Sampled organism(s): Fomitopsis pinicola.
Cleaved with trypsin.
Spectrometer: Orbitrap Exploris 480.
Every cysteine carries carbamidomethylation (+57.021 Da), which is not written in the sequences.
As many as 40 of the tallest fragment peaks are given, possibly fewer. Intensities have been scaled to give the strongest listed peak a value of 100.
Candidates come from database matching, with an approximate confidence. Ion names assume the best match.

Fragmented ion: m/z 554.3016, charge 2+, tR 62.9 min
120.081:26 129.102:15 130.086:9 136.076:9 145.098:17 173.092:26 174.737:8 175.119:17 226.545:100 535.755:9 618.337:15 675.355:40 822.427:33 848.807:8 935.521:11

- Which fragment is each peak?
  y1 +R at 175.119, y5 at 618.337, y6 +G at 675.355, y7 +F at 822.427, y8 +I at 935.521, b2 +TA at 173.092, a2 at 145.098, immonium F at 120.081

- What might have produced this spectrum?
  1. TAIFGPFAQR | firm

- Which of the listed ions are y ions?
  y1, y5, y6, y7 and y8.